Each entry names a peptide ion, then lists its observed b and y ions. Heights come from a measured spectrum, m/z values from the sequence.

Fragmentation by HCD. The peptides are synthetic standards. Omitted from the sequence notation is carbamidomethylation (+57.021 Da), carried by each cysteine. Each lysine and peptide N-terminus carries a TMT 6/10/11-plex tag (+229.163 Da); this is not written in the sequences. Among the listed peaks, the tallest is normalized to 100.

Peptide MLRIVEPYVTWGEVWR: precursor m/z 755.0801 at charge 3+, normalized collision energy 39
175.12	70 "y1"
315.70	40 "b3^2+"
361.21	21 "b1"
372.24	7 "b4^2+"
416.71	2 "y6^2+"
421.78	17 "b5^2+"
460.27	31 "y3"
474.29	7 "b2"
486.30	100 "b6^2+"
534.83	43 "b7^2+"
589.31	6 "y4"
616.36	55 "b8^2+"
630.40	3 "b3"
646.33	47 "y5"
646.82	1 "y10^2+"
665.89	32 "b9^2+"
716.42	27 "b10^2+"
743.48	2 "b4"
809.45	4 "b11^2+"
832.41	28 "y6"
837.97	12 "b12^2+"
842.55	3 "b5"
902.49	21 "b13^2+"
933.46	43 "y7"
952.01	6 "y15^2+"
971.59	12 "b6"
1032.53	19 "y8"
1045.06	3 "b15^2+"
1195.59	6 "y9"
1231.71	8 "b8"
1292.64	24 "y10"
1330.78	3 "b9"
1421.68	2 "y11"
1431.82	2 "b10"
1520.75	1 "y12"

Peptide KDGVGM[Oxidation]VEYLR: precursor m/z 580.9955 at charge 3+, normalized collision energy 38
175.12	64 "y1"
288.20	6 "y2"
294.22	8 "b1^2+"
351.73	100 "b2^2+"
380.24	24 "b3^2+"
429.78	19 "b4^2+"
451.27	28 "y3"
458.29	32 "b5^2+"
531.80	20 "b6^2+"
580.31	8 "y4"
581.34	40 "b7^2+"
645.86	17 "b8^2+"
679.38	13 "y5"
702.46	3 "b2"
727.39	3 "b9^2+"
858.54	2 "b4"
915.57	2 "b5"
1039.52	3 "y9"

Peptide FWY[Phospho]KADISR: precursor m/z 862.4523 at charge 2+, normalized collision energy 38
175.12	36 "y1"
262.15	17 "y2"
375.24	100 "y3"
377.24	33 "b1"
459.78	1 "y6^2+"
490.26	10 "y4"
561.30	6 "y5"
563.32	12 "b2"
581.30	1 "y7^2+"
582.31	2 "b4^2+"
617.82	3 "b5^2+"
674.34	4 "y8^2+"
675.34	26 "b6^2+"
731.88	4 "b7^2+"
775.40	5 "b8^2+"
806.35	4 "b3"
918.56	3 "y6"
1161.59	2 "y7"
1163.61	2 "b4"
1234.64	2 "b5"
1347.67	4 "y8"
1349.67	10 "b6"
1549.79	2 "b8"

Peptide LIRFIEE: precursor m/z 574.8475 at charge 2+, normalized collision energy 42
148.06	35 "y1"
277.10	9 "y2"
343.25	100 "b1"
380.26	28 "b4^2+"
436.80	21 "b5^2+"
456.34	63 "b2"
501.32	30 "b6^2+"
537.26	5 "y4"
612.44	5 "b3"
693.36	9 "y5"
759.51	2 "b4"
806.44	28 "y6"

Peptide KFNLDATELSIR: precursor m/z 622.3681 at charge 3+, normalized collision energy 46
175.12	59 "y1"
288.20	7 "y2"
294.22	12 "b1^2+"
367.75	9 "b2^2+"
375.24	8 "y3"
424.77	31 "b3^2+"
481.32	6 "b4^2+"
488.32	26 "y4"
538.83	100 "b5^2+"
574.35	25 "b6^2+"
587.43	10 "b1"
617.36	6 "y5"
624.87	20 "b7^2+"
689.39	14 "b8^2+"
718.41	8 "y6"
734.50	1 "b2"
789.45	44 "y7"
848.54	5 "b3"
904.47	13 "y8"
1017.56	4 "y9"
1076.65	6 "b5"
1131.60	4 "y10"
1147.69	2 "b6"
1248.74	1 "b7"
1278.67	6 "y11"
1377.78	1 "b8"

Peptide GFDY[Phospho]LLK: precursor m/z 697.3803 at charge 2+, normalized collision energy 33
287.19	28 "b1"
376.28	84 "y1"
434.26	23 "b2"
489.36	25 "y2"
549.29	100 "b3"
602.44	10 "y3"
792.32	15 "b4"
845.47	60 "y4"
905.40	24 "b5"
960.50	19 "y5"
1018.48	35 "b6"
1107.57	14 "y6"

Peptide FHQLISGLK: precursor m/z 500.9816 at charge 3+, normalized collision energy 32
245.18	1 "y2^2+"
257.65	3 "b2^2+"
321.68	100 "b3^2+"
376.28	17 "y1"
377.24	2 "b1"
378.22	50 "b4^2+"
434.77	6 "b5^2+"
489.36	8 "y2"
506.79	2 "b7^2+"
514.30	21 "b2"
546.38	20 "y3"
633.41	65 "y4"
642.36	12 "b3"
746.50	19 "y5"
755.44	8 "b4"
859.58	4 "y6"
868.52	1 "b5"

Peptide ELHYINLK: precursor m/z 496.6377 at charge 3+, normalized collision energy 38
305.18	100 "b3^2+"
359.21	20 "b1"
376.28	42 "y1"
386.71	24 "b4^2+"
443.26	3 "b5^2+"
472.30	60 "b2"
489.36	23 "y2"
500.28	5 "b6^2+"
603.40	51 "y3"
609.36	64 "b3"
716.49	16 "y4"
772.42	5 "b4"
879.55	3 "y5"

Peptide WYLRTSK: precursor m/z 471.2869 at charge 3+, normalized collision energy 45
360.73	2 "y4^2+"
376.28	46 "y1"
416.25	100 "b1"
424.75	6 "b4^2+"
463.31	59 "y2"
498.81	8 "y6^2+"
518.79	3 "b6^2+"
564.36	46 "y3"
579.31	80 "b2"
692.40	22 "b3"

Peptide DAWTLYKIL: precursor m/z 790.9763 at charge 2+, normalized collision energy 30
345.20	22 "b1"
416.23	23 "b2"
602.31	23 "b3"
602.44	23 "y3"
668.89	83 "b7^2+"
703.36	12 "b4"
725.43	100 "b8^2+"
765.51	15 "y4"
816.45	10 "b5"
878.59	11 "y5"
979.64	19 "y6"
1165.72	12 "y7"
1236.76	15 "y8"

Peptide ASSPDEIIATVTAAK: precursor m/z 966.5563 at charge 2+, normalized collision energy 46
301.21	100 "b1"
376.28	64 "y1"
388.24	93 "b2"
475.27	70 "b3"
518.35	25 "y3"
572.32	1 "b4"
619.40	22 "y4"
687.35	96 "b5"
718.47	7 "y5"
816.39	90 "b6"
819.51	6 "y6"
890.55	7 "y7"
929.48	32 "b7"
1003.63	3 "y8"
1042.56	12 "b8"
1113.60	7 "b9"

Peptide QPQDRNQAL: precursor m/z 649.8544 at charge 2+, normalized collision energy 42
132.10	5 "y1"
203.14	4 "y2"
358.23	100 "b1"
427.74	11 "b5^2+"
484.76	6 "b6^2+"
548.79	9 "b7^2+"
583.34	17 "b3"
584.31	15 "b8^2+"
601.34	43 "y5"
698.37	24 "b4"
716.37	6 "y6"
844.43	4 "y7"
941.48	81 "y8"
968.51	3 "b6"

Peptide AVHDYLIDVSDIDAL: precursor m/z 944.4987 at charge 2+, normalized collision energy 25
203.14	2 "y2"
318.17	2 "y3"
400.28	2 "b2"
431.25	1 "y4"
521.30	12 "b7^2+"
537.33	3 "b3"
578.81	60 "b8^2+"
628.35	29 "b9^2+"
633.31	3 "y6"
652.36	6 "b4"
671.86	13 "b10^2+"
729.38	100 "b11^2+"
732.38	1 "y7"
785.92	14 "b12^2+"
815.42	5 "b5"
843.43	73 "b13^2+"
847.40	1 "y8"
878.95	28 "b14^2+"
928.51	12 "b6"
1041.59	16 "b7"
1156.62	9 "b8"
1255.69	10 "b9"
1342.72	2 "b10"
1457.75	3 "b11"